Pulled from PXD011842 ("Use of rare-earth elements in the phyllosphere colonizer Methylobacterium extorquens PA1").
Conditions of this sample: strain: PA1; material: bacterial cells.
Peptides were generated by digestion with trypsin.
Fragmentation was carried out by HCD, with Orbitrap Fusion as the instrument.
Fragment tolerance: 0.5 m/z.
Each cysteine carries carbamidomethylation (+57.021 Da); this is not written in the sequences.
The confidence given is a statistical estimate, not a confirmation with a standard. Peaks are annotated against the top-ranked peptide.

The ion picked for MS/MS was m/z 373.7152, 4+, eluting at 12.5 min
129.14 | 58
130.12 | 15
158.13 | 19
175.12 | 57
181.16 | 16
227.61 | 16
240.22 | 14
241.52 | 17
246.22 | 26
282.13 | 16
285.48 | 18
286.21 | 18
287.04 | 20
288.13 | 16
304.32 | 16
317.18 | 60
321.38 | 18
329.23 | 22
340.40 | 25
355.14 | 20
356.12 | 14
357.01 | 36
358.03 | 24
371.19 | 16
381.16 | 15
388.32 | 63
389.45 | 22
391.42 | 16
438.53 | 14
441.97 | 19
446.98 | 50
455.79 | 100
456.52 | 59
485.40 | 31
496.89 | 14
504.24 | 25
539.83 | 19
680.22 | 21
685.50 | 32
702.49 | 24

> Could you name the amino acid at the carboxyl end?
Arginine, written R.

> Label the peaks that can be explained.
mz,ion
175.12,y1
246.22,y2
317.18,y3
388.32,y4
485.40,y5
340.40,y7 2+
496.89,y10 2+
286.21,b2
685.50,b6
455.79,b8 2+
504.24,b9 2+
158.13,y1-NH3
446.98,b8-H2O 2+
371.19,y4-NH3 or a3
389.45,y4 M+1

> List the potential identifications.
ERLTGQKPPPAAAR
Certainty: 99%

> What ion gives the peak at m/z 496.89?
It is y10 2+ at m/z 496.89: the last 10 residues (GQKPPPAAAR), charge 2+.

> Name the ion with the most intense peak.
The identity of the m/z 455.79 peak is b8 2+: the first 8 residues (ERLTGQKP), charge 2+.